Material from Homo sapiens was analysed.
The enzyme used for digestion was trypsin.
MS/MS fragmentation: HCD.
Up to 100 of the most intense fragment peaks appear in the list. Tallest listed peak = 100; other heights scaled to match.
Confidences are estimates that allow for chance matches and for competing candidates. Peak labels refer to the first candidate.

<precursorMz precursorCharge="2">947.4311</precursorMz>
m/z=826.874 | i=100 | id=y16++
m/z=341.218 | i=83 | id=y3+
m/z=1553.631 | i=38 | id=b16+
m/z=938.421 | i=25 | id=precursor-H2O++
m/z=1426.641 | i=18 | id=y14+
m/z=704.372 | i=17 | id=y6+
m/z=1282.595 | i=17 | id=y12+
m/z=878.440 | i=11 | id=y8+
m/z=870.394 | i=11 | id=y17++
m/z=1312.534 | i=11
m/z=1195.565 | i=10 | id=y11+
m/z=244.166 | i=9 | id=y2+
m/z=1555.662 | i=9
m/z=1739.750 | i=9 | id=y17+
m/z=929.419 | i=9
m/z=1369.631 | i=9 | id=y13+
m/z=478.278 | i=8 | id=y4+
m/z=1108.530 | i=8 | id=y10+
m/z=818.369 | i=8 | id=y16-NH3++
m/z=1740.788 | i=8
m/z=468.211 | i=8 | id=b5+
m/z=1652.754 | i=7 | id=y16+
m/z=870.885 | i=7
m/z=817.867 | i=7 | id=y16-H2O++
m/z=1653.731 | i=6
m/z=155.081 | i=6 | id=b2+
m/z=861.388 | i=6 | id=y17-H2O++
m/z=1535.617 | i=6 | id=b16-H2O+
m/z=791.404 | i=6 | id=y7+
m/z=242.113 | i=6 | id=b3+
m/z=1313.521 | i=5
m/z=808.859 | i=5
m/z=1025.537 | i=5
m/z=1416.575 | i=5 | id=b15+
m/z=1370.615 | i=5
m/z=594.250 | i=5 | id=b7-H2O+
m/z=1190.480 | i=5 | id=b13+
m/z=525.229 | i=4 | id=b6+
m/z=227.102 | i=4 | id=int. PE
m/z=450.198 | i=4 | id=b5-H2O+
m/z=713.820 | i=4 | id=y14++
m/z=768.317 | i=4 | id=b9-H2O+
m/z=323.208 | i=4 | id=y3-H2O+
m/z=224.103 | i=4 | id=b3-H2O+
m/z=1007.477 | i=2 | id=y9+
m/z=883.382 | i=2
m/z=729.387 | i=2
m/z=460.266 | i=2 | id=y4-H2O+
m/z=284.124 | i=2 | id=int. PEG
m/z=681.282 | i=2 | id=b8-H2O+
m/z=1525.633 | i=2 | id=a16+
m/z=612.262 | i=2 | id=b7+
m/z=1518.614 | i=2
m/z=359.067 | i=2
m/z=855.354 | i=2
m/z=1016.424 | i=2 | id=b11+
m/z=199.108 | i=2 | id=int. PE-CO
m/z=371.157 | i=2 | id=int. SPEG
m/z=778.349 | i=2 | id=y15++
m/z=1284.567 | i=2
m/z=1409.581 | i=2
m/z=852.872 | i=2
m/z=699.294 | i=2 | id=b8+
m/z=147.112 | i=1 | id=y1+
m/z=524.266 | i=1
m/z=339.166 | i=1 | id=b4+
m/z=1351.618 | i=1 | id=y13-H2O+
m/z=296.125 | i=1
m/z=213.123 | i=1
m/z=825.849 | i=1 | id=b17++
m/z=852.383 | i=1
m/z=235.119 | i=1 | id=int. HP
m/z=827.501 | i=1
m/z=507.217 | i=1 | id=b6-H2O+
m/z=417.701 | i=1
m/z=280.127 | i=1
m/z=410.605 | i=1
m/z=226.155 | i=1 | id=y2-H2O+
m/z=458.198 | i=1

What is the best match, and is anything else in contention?
GPSPEGSSSTESSPEHPPK
How sure: secure, 99%